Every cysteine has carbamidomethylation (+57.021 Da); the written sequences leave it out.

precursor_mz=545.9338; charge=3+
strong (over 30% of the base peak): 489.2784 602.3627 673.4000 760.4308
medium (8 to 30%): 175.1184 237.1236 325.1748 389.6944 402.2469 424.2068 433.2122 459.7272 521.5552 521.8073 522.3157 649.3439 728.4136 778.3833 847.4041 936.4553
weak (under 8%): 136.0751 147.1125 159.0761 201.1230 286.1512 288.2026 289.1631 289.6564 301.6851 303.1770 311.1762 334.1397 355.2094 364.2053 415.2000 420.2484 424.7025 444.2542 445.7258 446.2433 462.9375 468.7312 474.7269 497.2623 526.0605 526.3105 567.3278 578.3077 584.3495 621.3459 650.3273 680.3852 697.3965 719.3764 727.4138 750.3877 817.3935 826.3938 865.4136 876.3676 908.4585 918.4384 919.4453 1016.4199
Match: TPRPGS(+79.97)AESALSVQR
Estimated confidence: 0.90
Close rivals: T(+79.97)PRPGSAESALSVQR (0.05)
The site of the modification is ambiguous.
Mods: phosphorylation on S6
Chemical formula: C64H111N22O26P
Precursor mass error: +1.1 ppm
Intensity explained: 61%
Bonds covered: 8 of 14
Protein match: Palmitoyltransferase ZDHHC8 (Zdhhc8, Q5Y5T5)
Protein positions: 330-344
Species: Mus musculus
Precursor neutral mass: 1634.780 Da
Peak assignments (best match): 175.1184 -> y1, 303.1770 -> y2, 402.2469 -> y3, 489.2784 -> y4, 602.3627 -> y5, 301.6851 -> y5^2, 673.4000 -> y6, 760.4308 -> y7, 355.2094 -> b3, 876.3676 -> b8, 286.1512 -> y2-17, 584.3495 -> y5-18, 578.3077 -> b6-98, 289.6564 -> b6-98^2, 649.3439 -> b7-98, 325.1748 -> b7-98^2, 778.3833 -> b8-98, 389.6944 -> b8-98^2, 865.4136 -> b9-98, 433.2122 -> b9-98^2, 936.4553 -> b10-98, 1016.4199 -> b10-18, 468.7312 -> b10-98^2, 159.0761 -> int. SA, 201.1230 -> int. LS

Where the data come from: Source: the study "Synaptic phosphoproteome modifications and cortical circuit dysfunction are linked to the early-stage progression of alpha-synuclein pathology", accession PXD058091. Taxonomy: Mus musculus. Mice were injected in the cortex or striatum with mouse alpha-synuclein preformed fibrils (PFFs) or monomeric alpha-synuclein as control to model early synucleinopathy. Phosphoproteomics of sensorimotor cortex homogenates 3 months post-injection compares PFF- versus monomer-injected animals for each injection site. Digested with trypsin. How were the spectra acquired? On Orbitrap Fusion Lumos, using HCD.